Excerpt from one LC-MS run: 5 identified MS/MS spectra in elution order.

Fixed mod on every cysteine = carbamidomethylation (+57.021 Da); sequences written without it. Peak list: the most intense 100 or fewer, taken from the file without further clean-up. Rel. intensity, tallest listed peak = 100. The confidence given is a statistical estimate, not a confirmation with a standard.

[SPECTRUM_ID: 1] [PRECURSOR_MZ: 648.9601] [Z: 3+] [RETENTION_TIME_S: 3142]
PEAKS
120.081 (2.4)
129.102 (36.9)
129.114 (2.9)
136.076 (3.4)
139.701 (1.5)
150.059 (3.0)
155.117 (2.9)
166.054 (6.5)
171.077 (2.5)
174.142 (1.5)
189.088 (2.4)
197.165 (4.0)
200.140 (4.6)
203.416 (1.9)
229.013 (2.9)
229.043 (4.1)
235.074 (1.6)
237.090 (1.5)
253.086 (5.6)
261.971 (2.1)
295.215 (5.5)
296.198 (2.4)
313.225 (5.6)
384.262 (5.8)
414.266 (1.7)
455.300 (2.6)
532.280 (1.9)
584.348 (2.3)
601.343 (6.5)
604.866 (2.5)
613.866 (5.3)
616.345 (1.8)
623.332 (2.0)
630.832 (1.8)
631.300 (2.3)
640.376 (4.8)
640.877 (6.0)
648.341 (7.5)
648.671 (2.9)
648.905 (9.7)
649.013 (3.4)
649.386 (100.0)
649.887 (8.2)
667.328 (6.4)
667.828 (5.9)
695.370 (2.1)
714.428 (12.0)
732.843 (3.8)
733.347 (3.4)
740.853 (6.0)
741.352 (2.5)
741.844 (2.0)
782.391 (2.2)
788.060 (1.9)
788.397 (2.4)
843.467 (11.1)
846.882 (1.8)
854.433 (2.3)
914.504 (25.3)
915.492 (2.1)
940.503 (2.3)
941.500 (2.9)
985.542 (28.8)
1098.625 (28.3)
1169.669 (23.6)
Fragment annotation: 166.054 -> y1, 253.086 -> y2, 313.225 -> b3, 667.328 -> b11++, 732.843 -> b12++, 782.391 -> b13++, 846.882 -> b14++, 189.088 -> y2-CH4SO, 235.074 -> y2-H2O, 295.215 -> b3-H2O, 296.198 -> b3-NH3, 129.114 -> imm R, 136.076 -> imm Y, 667.828 -> b11++ iso1, 733.347 -> b12++ iso1
Best candidate: KLAEQAERYDEMVESM[+15.9949] - 0.90
Modified residues: oxidation on M16; Elemental formula: C80H129N21O31S2
Further peaks fit a co-eluting peptide: KALAAELNQLRA, 2+, precursor 649.38. Ions: 200.140 -> b2, 384.262 -> b4, 455.300 -> b5, 601.343 -> y5, 714.428 -> y6, 843.467 -> y7, 914.504 -> y8, 985.542 -> y9, 1098.625 -> y10, 1169.669 -> y11

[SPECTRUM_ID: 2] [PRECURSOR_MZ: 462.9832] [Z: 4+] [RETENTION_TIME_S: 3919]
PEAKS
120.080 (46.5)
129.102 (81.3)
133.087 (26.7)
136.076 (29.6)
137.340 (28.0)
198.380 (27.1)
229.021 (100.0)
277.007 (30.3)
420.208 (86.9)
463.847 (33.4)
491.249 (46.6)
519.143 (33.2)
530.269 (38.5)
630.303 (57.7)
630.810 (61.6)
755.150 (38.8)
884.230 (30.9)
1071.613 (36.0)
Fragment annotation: 420.208 -> y4, 491.249 -> y5, 530.269 -> b8++, 630.303 -> b10++, 129.102 -> y1-H2O, 136.076 -> imm Y, 630.810 -> b10++ iso1
Best candidate: KGDYYRYLAEVASGEK - 0.90
Modified residues: none; Elemental formula: C83H125N21O27

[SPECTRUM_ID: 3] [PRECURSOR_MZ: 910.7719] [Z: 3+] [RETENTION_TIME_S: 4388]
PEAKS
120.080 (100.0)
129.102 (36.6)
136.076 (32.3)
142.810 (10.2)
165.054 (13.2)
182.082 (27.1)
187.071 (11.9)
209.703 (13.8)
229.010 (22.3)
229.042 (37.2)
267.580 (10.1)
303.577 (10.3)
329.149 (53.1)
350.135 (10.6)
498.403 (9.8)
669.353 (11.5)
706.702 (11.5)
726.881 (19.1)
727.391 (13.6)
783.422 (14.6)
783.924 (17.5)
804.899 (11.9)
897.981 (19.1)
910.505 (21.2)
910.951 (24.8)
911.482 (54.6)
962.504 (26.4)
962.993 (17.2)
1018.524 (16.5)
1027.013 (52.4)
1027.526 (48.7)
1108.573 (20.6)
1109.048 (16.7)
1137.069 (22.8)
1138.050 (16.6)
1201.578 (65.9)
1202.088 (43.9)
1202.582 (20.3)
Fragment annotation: 182.082 -> y1, 329.149 -> y2, 726.881 -> b12++, 783.422 -> b13++, 897.981 -> b15++, 962.504 -> b16++, 1027.013 -> b17++, 1108.573 -> b18++, 1137.069 -> b19++, 1201.578 -> b20++, 1018.524 -> b17-NH3++, 187.071 -> int(GE), 350.135 -> int(EYG), 120.080 -> imm F, 136.076 -> imm Y, 783.924 -> b13++ iso1, 1202.088 -> b20++ iso1, 1202.582 -> b20++ iso2
Best candidate: KTKPIWTRNPDDITQEEYGEFY - 0.90
Modified residues: none; Elemental formula: C124H180N30O40

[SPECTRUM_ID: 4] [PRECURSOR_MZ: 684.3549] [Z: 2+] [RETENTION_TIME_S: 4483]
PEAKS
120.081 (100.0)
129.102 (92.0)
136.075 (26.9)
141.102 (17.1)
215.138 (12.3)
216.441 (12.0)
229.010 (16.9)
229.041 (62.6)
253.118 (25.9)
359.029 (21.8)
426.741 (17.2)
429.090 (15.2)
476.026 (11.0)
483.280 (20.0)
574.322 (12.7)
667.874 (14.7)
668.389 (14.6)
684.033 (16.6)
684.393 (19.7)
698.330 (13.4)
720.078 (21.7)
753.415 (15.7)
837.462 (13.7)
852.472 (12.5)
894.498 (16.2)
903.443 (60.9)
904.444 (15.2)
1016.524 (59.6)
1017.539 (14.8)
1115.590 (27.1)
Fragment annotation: 253.118 -> y2, 574.322 -> b6, 903.443 -> b9, 1016.524 -> b10, 1115.590 -> b11, 120.081 -> imm F, 904.444 -> b9 iso1
Best candidate: KSVTGTDVDIVFS - 0.90
Modified residues: none; Elemental formula: C60H98N14O22

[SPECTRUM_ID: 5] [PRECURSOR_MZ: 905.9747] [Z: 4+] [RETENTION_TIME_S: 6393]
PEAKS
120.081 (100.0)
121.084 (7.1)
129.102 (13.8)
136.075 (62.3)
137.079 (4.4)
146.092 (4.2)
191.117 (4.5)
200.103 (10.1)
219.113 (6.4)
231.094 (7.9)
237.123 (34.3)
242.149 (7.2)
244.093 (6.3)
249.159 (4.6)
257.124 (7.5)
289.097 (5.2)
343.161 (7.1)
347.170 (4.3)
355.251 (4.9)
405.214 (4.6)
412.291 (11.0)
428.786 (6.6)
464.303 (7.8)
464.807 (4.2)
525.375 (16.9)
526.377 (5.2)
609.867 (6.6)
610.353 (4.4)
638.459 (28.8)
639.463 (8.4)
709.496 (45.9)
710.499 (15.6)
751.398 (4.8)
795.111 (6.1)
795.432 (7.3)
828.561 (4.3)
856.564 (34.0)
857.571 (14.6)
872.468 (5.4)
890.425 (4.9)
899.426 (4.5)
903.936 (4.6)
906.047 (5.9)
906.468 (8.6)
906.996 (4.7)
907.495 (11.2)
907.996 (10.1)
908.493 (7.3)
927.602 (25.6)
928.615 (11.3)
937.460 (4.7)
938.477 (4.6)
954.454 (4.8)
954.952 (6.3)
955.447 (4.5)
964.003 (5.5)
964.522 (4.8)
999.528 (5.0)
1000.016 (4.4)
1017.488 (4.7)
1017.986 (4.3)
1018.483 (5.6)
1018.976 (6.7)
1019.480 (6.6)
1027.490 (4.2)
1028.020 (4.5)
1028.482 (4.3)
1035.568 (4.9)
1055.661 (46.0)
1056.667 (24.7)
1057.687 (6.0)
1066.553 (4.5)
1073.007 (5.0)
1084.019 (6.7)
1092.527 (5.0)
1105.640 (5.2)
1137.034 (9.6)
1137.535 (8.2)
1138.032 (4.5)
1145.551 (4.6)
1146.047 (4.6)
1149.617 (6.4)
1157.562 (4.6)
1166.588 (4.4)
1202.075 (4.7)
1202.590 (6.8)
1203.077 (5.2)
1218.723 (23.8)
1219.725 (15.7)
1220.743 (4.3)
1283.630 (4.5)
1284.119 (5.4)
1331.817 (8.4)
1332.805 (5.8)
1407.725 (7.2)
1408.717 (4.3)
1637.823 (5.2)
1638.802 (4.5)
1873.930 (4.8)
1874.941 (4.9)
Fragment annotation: 237.123 -> y2, 1149.617 -> y10, 1873.930 -> y16, 937.460 -> y16++, 1017.488 -> y17++, 1145.551 -> y19++, 1202.075 -> y20++, 412.291 -> b4, 525.375 -> b5, 638.459 -> b6, 709.496 -> b7, 355.251 -> b7++, 856.564 -> b8, 428.786 -> b8++, 927.602 -> b9, 464.303 -> b9++, 1055.661 -> b10, 1218.723 -> b11, 609.867 -> b11++, 1331.817 -> b12, 219.113 -> y2-H2O, 890.425 -> y8-H2O, 1073.007 -> y18-NH3++, 1137.034 -> y19-NH3++, 200.103 -> int(AQ), 242.149 -> int(LQ), 244.093 -> int(NE), 257.124 -> int(QQ), 289.097 -> int(QC), 343.161 -> int(VNE), 347.170 -> int(FAQ), 405.214 -> int(QYL), 120.081 -> imm F, 136.075 -> imm Y, 121.084 -> imm F iso1, 137.079 -> imm Y iso1, 464.807 -> b9++ iso1, 526.377 -> b5 iso1, 639.463 -> b6 iso1, 710.499 -> b7 iso1, 857.571 -> b8 iso1, 1017.986 -> y17++ iso1, 1018.483 -> y17++ iso2, 1018.976 -> y17++ iso3, 1056.667 -> b10 iso1, 1137.535 -> y19-NH3++ iso1, 1138.032 -> y19-NH3++ iso2, 1146.047 -> y19++ iso1, 1219.725 -> b11 iso1, 1874.941 -> y16 iso1
Best candidate: KALVLIAFAQYLQQCPFEDHVKLVNEVTEFA - 0.99
Modified residues: only the fixed ones; Elemental formula: C168H258N40O47S

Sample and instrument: Sampled organism(s): Homo sapiens. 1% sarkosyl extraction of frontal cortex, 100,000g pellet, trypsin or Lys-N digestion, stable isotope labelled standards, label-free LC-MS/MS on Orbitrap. Conditions of this sample: material: frontal cortex; clinical group: Alzheimer's disease. Proteolysis was carried out with Lys-N. Measured on Orbitrap Eclipse (HCD).